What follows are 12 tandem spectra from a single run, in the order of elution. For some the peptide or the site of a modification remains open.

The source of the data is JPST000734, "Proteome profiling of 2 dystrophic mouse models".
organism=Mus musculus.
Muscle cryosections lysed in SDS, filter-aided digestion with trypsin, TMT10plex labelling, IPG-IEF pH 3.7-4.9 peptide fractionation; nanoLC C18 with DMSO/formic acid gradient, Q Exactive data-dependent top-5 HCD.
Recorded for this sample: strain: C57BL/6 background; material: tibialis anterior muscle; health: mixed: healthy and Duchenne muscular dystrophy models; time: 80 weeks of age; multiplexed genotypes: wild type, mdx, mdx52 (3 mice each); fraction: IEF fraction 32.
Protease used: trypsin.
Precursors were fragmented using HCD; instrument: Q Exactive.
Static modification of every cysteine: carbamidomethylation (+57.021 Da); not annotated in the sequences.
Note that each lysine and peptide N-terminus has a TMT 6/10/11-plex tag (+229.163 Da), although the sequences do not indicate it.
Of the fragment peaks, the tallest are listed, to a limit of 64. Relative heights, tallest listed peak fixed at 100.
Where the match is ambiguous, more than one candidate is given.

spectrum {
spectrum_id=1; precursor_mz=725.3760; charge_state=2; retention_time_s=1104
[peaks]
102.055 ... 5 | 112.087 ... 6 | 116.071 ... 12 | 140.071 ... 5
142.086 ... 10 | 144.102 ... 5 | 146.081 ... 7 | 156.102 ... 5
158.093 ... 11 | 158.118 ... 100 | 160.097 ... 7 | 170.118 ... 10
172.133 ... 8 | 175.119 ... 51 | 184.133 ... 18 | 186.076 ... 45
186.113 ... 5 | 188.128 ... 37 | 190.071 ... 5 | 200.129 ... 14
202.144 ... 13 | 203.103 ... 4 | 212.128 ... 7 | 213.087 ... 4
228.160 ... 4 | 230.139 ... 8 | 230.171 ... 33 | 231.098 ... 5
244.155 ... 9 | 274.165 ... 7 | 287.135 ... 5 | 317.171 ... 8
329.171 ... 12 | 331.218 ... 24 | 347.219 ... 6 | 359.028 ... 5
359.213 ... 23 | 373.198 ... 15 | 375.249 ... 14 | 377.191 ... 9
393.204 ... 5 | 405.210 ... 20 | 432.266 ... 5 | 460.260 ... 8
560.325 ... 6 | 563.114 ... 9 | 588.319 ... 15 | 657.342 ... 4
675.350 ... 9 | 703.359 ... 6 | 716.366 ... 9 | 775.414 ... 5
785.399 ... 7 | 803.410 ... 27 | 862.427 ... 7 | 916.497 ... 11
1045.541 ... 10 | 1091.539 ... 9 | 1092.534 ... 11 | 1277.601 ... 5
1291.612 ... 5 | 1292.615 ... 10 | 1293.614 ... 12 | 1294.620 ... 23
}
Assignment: ETQSQLESE[Methyl]R
Certainty: 0.80
Alternatives: none of these (0.20)
Peak labels: 175.12 y1, 230.17 tag ion, 803.41 b5, 331.22 a1, 359.21 b1, 405.21 y3, 588.32 b3, 1092.53 y9 M+1, 916.50 b6, 158.09 y1-NH3, 1045.54 b7, 675.35 b4, 716.37 precursor-H2O++, 1091.54 y9, 460.26 b2, 785.40 b5-H2O, 862.43 y7, 560.33 a3, 112.09 imm. R-NH3, 775.41 a5, 102.06 imm. E, 432.27 a2, 657.34 b4-H2O

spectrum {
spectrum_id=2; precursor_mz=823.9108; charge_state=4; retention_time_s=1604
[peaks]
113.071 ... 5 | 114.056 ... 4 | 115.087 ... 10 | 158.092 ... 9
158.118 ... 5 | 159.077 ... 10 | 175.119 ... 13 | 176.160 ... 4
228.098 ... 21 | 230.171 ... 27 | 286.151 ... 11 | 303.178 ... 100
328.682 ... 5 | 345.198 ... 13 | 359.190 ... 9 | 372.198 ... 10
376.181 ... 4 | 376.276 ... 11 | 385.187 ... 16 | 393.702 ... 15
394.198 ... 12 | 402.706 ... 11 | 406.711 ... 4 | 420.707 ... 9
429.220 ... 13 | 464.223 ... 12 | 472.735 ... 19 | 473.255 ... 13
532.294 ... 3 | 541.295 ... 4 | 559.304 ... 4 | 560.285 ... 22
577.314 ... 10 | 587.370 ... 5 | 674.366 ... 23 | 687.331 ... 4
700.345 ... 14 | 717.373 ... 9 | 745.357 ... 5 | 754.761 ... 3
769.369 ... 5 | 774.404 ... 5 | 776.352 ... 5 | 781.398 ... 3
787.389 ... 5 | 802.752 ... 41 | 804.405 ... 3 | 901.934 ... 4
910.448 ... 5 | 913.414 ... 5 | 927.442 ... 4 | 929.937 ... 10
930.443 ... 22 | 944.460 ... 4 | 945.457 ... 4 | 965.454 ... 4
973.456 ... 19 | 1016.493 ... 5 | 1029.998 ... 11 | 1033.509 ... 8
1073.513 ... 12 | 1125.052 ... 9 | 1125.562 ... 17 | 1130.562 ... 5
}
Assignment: DQ[Deamidated]SRSASALSISGGEEKSEHSEAADQR at M+1
Certainty: 0.90
Peak labels: 303.18 y2, 230.17 tag ion, 560.29 y5, 930.44 y15++ M+1, 973.46 y16++, 472.74 b7-H2O++, 393.70 b5-H2O++, 700.35 b4-NH3, 345.20 b1, 175.12 y1, 429.22 b6-H2O++, 394.20 b5-NH3++, 1073.51 y18++, 1030.00 y17++, 402.71 b5++, 286.15 y2-NH3, 929.94 y15++, 159.08 internal SA, 158.09 y1-NH3, 359.19 b4++, 717.37 b4, 1033.51 b8, 913.41 y8, 1016.49 b8-NH3, 776.35 y7, 774.40 b14++, 945.46 b7-H2O M+1, 944.46 b7-H2O, 804.41 b5

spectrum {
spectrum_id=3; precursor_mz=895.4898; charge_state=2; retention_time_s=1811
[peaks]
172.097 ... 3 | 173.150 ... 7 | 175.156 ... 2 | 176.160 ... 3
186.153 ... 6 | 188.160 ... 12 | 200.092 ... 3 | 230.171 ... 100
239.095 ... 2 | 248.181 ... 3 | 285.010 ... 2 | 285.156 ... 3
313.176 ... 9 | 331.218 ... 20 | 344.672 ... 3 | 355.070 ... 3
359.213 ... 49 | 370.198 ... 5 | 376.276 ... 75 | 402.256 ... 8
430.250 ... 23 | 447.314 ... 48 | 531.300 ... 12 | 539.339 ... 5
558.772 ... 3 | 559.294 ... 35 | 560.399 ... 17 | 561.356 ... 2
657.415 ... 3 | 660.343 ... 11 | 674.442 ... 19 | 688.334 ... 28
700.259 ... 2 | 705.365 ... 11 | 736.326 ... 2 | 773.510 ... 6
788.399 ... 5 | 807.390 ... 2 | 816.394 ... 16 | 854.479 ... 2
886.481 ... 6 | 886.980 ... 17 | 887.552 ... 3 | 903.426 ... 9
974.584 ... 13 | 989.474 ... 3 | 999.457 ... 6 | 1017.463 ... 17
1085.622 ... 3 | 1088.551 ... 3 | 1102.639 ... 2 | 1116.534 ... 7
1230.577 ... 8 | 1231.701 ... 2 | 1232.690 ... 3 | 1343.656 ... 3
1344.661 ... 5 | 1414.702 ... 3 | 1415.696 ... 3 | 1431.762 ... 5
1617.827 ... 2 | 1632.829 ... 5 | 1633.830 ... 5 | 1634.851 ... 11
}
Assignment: EAEEQSNVNLAK
Certainty: 0.99
Peak labels: 230.17 tag ion, 376.28 y1, 359.21 b1, 447.31 y2, 559.29 b3, 688.33 b4, 430.25 b2, 331.22 a1, 674.44 y4, 1017.46 b7, 560.40 y3, 886.98 precursor-NH3++, 816.39 b5, 974.58 y7, 531.30 a3, 660.34 a4, 903.43 b6, 1230.58 b9, 402.26 a2, 1116.53 b8, 773.51 y5, 886.48 precursor-H2O++, 999.46 b7-H2O, 788.40 a5, 1431.76 y11, 989.47 a7, 887.55 y6, 1415.70 b11 M+1, 1343.66 b10, 657.42 y4-NH3, 1414.70 b11, 1085.62 y8-NH3, 1102.64 y8

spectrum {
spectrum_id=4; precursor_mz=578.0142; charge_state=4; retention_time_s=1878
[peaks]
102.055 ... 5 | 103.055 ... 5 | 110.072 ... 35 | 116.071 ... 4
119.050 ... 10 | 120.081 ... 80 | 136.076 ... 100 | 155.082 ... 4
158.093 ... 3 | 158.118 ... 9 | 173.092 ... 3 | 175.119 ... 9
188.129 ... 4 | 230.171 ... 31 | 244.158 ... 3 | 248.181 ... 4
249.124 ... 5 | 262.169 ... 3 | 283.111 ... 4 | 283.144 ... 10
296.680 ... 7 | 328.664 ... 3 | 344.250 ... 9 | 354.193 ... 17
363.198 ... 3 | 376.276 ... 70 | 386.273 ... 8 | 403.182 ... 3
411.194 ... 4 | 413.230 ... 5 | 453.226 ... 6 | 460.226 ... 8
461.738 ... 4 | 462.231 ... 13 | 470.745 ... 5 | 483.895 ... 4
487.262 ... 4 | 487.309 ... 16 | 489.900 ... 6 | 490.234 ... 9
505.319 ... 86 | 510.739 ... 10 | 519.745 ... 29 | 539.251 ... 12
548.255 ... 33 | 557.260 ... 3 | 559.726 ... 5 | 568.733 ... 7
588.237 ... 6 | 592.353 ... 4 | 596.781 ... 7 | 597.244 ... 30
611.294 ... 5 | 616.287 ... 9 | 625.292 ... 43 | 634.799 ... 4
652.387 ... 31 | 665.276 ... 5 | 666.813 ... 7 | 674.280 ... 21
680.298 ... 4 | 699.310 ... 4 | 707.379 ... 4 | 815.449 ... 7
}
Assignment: RHS[Phospho]DTDDGPGM[Oxidation]YFEK
Certainty: 0.98
Peak labels: 136.08 imm. Y, 505.32 y2, 120.08 imm. F, 376.28 y1, 625.29 b10-H3PO4++, 110.07 imm. H, 548.26 b8-H3PO4++, 230.17 tag ion, 652.39 y3, 597.24 b8++, 519.75 b7-H3PO4++, 674.28 b10++, 354.19 b4-H3PO4++, 487.31 y2-H2O, 462.23 b6-H3PO4++, 386.27 b1, 596.78 b9-H3PO4++, 568.73 b7++, 815.45 y4, 296.68 b3-H3PO4++, 588.24 b8-H2O++, 102.06 imm. E, 559.73 b7-H2O++, 665.28 b10-H2O++, 592.35 b3-H3PO4, 707.38 b4-H3PO4, 155.08 internal GP, 262.17 b2++, 403.18 b4++, 244.16 y2-H2O++

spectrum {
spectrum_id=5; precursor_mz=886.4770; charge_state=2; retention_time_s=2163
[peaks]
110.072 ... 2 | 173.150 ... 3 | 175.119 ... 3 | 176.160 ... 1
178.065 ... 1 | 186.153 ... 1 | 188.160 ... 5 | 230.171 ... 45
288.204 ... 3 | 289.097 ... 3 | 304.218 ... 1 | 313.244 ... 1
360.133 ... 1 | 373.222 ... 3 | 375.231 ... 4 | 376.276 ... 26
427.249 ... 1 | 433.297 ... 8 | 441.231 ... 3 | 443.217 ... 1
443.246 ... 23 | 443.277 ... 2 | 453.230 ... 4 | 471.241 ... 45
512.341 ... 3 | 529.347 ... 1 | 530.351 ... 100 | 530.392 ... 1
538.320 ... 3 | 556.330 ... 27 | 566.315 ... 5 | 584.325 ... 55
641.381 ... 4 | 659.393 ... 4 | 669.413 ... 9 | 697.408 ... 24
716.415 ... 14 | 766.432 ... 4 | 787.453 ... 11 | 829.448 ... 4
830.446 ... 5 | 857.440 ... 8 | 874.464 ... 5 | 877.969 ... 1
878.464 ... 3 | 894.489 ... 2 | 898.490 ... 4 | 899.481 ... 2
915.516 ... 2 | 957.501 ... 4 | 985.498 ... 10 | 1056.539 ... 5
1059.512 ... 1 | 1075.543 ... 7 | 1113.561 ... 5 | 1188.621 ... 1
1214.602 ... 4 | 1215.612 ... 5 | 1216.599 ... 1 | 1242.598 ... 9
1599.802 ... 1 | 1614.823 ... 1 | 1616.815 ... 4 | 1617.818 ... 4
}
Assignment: D[Dehydrated]GSLICQAGEPGK
Certainty: 0.60
Alternatives: DGS[Dehydrated]LICQAGEPGK (0.30)
Peak labels for the first candidate: 530.35 y3, 584.33 b4, 230.17 tag ion, 471.24 b3, 556.33 a4, 376.28 y1, 697.41 b5, 443.25 a3, 716.42 y5, 787.45 y6, 985.50 b7, 1242.60 b10, 669.41 a5, 433.30 y2, 857.44 b6, 1075.54 y8, 1056.54 b8, 566.32 b4-H2O, 1113.56 b9, 830.45 a6 M+1, 1215.61 a10 M+1, 829.45 a6, 898.49 y7-NH3, 453.23 b3-H2O, 641.38 y4-H2O, 957.50 a7, 659.39 y4, 1214.60 a10, 289.10 internal CQ, 512.34 y3-H2O, 915.52 y7, 877.97 precursor-NH3++, 360.13 internal CQA, 1188.62 y9

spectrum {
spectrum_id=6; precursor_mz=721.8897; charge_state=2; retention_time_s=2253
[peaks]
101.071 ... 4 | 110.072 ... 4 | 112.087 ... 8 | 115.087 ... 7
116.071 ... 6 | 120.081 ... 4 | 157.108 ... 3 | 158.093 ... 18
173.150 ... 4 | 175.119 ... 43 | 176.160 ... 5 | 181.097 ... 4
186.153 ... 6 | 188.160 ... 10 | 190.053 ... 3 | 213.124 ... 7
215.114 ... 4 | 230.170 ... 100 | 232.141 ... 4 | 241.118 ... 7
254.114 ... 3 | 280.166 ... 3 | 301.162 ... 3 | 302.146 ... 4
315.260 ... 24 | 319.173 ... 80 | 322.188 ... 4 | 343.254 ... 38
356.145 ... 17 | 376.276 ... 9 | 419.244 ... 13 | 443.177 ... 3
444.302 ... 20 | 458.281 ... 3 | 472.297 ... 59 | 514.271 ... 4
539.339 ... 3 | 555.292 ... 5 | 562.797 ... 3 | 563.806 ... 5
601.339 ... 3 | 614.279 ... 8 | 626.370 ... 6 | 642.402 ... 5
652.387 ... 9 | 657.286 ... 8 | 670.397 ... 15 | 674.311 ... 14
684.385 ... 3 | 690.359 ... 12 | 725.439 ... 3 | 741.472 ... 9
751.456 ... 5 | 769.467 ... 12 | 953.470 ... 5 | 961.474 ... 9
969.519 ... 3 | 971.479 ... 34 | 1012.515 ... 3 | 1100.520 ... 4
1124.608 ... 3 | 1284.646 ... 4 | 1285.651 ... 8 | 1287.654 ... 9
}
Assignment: LEPTVPE[Methyl]DSGR
Certainty: 0.65
Alternatives: LEPTVPED[Methyl]SGR (0.25)
Peak labels for the first candidate: 230.17 tag ion, 319.17 y3, 472.30 b2, 175.12 y1, 343.25 b1, 971.48 y9, 315.26 a1, 444.30 a2, 158.09 y1-NH3, 356.15 internal PE[Methyl]D, 670.40 b4, 674.31 y6, 769.47 b5, 741.47 a5, 652.39 b4-H2O, 657.29 y6-NH3, 112.09 imm. R-NH3, 213.12 internal PE[Methyl]-CO, 241.12 internal PE[Methyl], 953.47 y9-H2O, 751.46 b5-H2O, 642.40 a4, 302.15 y3-NH3, 1100.52 y10, 232.14 y2, 215.11 y2-NH3, 157.11 y1-H2O, 443.18 internal PE[Methyl]DS, 1124.61 b8, 301.16 y3-H2O

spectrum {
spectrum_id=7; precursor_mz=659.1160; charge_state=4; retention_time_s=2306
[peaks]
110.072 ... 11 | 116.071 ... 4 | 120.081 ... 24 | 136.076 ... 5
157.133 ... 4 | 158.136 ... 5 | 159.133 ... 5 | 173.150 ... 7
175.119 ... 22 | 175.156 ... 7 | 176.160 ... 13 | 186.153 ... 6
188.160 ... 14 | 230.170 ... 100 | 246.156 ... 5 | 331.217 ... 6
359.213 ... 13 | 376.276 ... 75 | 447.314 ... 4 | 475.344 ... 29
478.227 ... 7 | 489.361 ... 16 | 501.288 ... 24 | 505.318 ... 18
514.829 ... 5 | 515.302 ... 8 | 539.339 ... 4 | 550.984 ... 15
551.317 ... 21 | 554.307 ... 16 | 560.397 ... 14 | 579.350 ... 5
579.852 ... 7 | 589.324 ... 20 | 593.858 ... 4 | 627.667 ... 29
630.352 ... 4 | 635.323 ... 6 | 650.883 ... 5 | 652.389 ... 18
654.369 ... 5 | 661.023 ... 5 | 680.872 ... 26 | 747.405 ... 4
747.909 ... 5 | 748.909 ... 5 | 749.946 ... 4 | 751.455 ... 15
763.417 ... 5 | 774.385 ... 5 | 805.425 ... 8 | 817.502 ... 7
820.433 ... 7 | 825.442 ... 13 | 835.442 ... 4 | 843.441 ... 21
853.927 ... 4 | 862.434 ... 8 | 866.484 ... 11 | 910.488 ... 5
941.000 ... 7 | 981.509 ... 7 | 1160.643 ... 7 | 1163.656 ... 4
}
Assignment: EFEKDKADDDVFEK at M+2
Certainty: 0.99
Peak labels: 230.17 tag ion, 376.28 y1, 627.67 b10+++, 120.08 imm. F, 551.32 b8+++ M+1, 589.32 b9+++, 505.32 y2, 652.39 y3, 554.31 b5++, 751.46 y4, 550.98 b8+++, 359.21 b1, 866.48 y5, 820.43 y10++, 941.00 b10++, 981.51 y6, 635.32 b3, 331.22 a1

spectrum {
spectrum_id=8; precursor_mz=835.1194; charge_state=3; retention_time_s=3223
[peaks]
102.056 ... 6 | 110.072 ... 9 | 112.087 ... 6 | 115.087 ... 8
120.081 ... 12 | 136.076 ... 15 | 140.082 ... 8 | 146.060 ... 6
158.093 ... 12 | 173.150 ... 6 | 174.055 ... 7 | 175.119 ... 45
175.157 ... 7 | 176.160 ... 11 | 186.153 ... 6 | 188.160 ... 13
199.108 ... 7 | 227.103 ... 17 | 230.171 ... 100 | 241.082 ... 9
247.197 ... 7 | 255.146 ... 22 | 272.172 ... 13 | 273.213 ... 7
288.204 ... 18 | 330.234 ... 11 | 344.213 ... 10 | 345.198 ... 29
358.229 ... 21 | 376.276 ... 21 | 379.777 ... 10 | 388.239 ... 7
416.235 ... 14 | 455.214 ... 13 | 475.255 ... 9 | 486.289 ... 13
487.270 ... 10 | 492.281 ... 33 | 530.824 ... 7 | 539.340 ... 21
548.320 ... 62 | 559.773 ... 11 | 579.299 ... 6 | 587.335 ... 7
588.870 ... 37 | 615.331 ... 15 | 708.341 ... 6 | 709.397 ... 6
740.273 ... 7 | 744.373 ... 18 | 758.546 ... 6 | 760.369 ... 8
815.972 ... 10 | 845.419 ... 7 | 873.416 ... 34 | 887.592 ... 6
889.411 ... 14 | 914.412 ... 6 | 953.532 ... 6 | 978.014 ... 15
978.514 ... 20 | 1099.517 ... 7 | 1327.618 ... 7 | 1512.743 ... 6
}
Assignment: DAASGEEIGKFYLDLYPR at M+1
Certainty: 0.90
Peak labels: 230.17 tag ion, 548.32 y4, 175.12 y1, 345.20 b1, 255.15 y2-NH3, 978.51 b14++ M+1, 136.08 imm. Y, 978.01 b14++, 416.24 b2, 889.41 b7, 272.17 y2, 158.09 y1-NH3, 120.08 imm. F, 487.27 b3, 760.37 b6, 388.24 a2, 112.09 imm. R-NH3, 102.06 imm. E

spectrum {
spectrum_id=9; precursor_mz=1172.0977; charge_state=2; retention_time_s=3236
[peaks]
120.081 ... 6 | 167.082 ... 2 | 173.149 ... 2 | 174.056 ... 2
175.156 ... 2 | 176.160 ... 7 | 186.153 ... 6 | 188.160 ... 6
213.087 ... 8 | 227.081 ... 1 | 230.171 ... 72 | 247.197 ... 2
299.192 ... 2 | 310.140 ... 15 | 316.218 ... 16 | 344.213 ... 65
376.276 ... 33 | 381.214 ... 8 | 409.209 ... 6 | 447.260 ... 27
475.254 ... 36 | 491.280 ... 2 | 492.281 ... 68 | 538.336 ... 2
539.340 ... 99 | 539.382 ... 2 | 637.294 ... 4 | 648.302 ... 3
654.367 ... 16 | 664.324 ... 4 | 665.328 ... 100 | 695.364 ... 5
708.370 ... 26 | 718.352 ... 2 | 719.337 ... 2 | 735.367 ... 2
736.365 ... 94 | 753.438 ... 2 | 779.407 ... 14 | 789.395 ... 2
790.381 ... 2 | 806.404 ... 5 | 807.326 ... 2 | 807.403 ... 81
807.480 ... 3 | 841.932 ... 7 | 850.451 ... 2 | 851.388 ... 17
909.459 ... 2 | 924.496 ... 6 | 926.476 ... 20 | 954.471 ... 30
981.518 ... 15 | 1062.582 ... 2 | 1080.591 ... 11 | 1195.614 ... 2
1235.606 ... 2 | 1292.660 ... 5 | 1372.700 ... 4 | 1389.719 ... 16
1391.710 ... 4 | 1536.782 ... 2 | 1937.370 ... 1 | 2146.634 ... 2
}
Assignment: NMW[Trp->Kynurenin]AAFPPDVGGNVDYK
Certainty: 0.90
Peak labels: 665.33 b3, 539.34 y2, 736.37 b4, 807.40 b5, 230.17 tag ion, 344.21 b1, 475.25 b2, 376.28 y1, 954.47 b6, 447.26 a2, 708.37 a4, 926.48 a6, 316.22 a1, 654.37 y3, 1389.72 y11, 310.14 internal PPD, 981.52 y7, 779.41 a5, 1080.59 y8, 213.09 internal PD, 924.50 y6, 409.21 internal PPDV, 120.08 imm. F, 695.36 y11++, 1292.66 y10, 1372.70 y11-NH3, 648.30 b3-NH3, 1195.61 y9, 719.34 b4-NH3, 753.44 y4, 1536.78 y12, 790.38 b5-NH3, 789.40 b5-H2O, 718.35 b4-H2O, 850.45 y5-NH3, 1062.58 y8-H2O

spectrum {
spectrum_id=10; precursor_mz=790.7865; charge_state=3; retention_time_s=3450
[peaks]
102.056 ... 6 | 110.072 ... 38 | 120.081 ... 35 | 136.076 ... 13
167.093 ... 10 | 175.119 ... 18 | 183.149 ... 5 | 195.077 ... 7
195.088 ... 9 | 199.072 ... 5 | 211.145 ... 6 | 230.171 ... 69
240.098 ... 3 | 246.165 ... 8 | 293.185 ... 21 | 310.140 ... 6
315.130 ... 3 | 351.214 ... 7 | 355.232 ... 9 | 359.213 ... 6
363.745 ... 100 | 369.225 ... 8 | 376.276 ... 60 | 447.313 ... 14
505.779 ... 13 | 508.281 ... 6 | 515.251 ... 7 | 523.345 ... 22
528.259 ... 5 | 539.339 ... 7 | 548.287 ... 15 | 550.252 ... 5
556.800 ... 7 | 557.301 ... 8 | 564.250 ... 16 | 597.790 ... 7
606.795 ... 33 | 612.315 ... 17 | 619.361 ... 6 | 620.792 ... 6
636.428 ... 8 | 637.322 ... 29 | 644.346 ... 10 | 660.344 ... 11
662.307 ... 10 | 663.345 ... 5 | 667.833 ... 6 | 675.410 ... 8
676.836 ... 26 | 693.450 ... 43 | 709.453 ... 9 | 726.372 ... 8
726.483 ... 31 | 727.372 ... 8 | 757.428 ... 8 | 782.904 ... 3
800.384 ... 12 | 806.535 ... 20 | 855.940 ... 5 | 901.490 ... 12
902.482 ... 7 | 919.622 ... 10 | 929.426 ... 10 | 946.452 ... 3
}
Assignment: VEADLAGH[Oxidation]GQEVLIGLFK
Certainty: 0.50
Alternatives: none of these (0.50)
Peak labels: 230.17 tag ion, 376.28 y1, 693.45 y4, 110.07 imm. H, 120.08 imm. F, 676.84 b11++, 523.35 y2, 806.54 y5, 612.32 b10++, 548.29 b9++, 644.35 b4, 919.62 y6, 757.43 b5, 636.43 y3, 726.37 b12++, 667.83 b11-H2O++, 102.06 imm. E, 782.90 b13++, 315.13 internal GQE

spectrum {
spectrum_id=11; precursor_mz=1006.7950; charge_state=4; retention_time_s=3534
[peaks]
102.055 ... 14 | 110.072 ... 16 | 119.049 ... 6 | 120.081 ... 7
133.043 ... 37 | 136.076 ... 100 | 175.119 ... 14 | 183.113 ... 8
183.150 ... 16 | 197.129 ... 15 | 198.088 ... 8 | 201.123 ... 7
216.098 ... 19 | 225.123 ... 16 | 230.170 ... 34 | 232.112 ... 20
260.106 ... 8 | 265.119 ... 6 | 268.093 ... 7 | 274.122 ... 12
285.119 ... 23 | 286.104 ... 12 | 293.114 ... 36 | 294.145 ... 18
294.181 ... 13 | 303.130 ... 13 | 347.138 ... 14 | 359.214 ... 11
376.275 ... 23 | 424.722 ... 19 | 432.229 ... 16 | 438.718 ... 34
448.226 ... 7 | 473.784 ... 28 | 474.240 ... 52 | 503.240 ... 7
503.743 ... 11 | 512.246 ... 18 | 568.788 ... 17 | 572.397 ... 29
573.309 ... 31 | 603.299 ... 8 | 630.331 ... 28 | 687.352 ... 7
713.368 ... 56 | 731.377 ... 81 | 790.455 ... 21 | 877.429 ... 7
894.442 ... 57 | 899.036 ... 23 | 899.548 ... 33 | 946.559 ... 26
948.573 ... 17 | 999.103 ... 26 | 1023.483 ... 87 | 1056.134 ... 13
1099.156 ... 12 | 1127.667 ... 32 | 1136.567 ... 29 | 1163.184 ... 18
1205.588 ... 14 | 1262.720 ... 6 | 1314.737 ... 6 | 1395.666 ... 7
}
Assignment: EDVGTYELCVSNTAGSITVPITVIVLDRPGPPGPIR at M+2
Certainty: 0.90
Alternatives: EDVGTYELCVSN[Deamidated]TAGSITVPITVIVLDRPGPPGPIR at M+1 (0.05)
Peak labels for the first candidate: 136.08 imm. Y, 1023.48 b7, 731.38 b5, 894.44 b6, 713.37 b5-H2O, 474.24 b2, 133.04 imm. C(cam), 293.11 internal YE, 230.17 tag ion, 1127.67 y22++, 573.31 b3, 1136.57 b8, 473.78 y9++, 630.33 b4, 946.56 y9, 999.10 y19++, 899.04 y17++, 285.12 internal SNT-H2O, 790.46 y8, 232.11 internal CV-CO, 216.10 internal NT, 1163.18 y23++, 948.57 y18++, 197.13 internal VP, 102.06 imm. E, 347.14 internal CVS, 175.12 y1, 303.13 internal SNT, 274.12 internal LC, 1099.16 y21++, 359.21 b1, 183.11 internal SI-H2O, 198.09 internal NT-H2O, 260.11 internal CV, 1395.67 b10, 201.12 internal SI, 265.12 internal TY

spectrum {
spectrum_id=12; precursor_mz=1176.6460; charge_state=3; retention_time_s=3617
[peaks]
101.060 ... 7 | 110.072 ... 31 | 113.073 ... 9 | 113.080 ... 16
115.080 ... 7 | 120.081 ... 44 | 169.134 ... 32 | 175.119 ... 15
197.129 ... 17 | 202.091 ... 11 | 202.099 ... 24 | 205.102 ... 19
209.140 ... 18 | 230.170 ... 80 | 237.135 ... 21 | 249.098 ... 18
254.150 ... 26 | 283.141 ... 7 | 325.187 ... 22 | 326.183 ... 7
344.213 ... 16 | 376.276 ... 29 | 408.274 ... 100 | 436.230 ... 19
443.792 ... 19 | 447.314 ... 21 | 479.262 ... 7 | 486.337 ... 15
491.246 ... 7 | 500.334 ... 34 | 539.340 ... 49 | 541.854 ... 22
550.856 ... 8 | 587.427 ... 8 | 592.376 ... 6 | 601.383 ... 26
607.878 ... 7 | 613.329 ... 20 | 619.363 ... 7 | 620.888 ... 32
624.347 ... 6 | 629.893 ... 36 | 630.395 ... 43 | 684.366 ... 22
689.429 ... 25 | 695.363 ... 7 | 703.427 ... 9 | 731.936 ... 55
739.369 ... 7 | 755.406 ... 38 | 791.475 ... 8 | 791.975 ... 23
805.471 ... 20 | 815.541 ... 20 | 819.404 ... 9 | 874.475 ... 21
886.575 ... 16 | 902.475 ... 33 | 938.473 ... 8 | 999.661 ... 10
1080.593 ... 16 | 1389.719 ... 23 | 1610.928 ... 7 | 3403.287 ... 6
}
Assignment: KLDALTTGFGFPVGAATLADEVGVDVAQHVA
Certainty: 0.90
Peak labels: 408.27 b3++, 230.17 tag ion, 731.94 b10++, 120.08 imm. F, 630.40 b8++ M+1, 629.89 b8++, 500.33 b5++, 902.48 y19-H2O++, 169.13 internal PV-CO, 620.89 b8-H2O++, 110.07 imm. H, 254.15 internal PVG, 601.38 b7++, 325.19 internal PVGA, 541.85 b6-H2O++, 237.14 internal HV, 805.47 b11++, 815.54 b3, 443.79 b4++, 436.23 y4-H2O, 209.14 internal HV-CO, 197.13 internal PV, 886.58 b4, 999.66 b5, 703.43 b9++, 587.43 b1, 550.86 b6++, 326.18 y3, 739.37 y7, 592.38 b7-H2O++, 624.35 y6